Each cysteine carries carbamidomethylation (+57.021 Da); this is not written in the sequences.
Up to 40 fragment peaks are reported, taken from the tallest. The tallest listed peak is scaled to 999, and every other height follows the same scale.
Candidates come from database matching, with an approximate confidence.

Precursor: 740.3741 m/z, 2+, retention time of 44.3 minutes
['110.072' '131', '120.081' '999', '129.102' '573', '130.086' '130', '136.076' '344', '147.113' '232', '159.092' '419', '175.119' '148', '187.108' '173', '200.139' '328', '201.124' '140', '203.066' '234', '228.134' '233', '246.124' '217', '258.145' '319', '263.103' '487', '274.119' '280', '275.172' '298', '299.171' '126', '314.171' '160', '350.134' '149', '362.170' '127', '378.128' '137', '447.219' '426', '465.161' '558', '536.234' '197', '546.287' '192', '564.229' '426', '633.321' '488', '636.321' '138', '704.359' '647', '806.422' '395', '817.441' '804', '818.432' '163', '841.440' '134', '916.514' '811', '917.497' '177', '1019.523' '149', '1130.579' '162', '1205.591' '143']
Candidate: SDFDVVLASVGDQK
Estimated probability: 99%
Molecular formula: C64H102N16O24
Mass error: +5.6 ppm
Share of listed intensity explained: 69%
Backbone bonds with an ion: 11 of 13
Species: Pseudoramibacter alactolyticus
Annotation: 120.081 = F immonium, 129.102 = y1-H2O, 130.086 = y1-NH3, 147.113 = y1, 187.108 = int. SV, 203.066 = b2, 258.145 = y2-NH3, 263.103 = int. DF, 275.172 = y2, 314.171 = int. DVV, 350.134 = b3, 362.170 = int. FDV, 378.128 = int. DFD, 447.219 = y4, 465.161 = b4, 536.234 = a5, 546.287 = y5, 564.229 = b5, 633.321 = y6, 704.359 = y7, 817.441 = y8, 916.514 = y9

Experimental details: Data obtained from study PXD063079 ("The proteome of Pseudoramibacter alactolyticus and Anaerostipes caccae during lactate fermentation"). Organisms in this study: Anaerostipes caccae and Pseudoramibacter alactolyticus. Sample details: material: cells; time: mid-exponential phase. Proteolytic enzyme: trypsin. Precursors were fragmented using HCD; instrument: Q Exactive.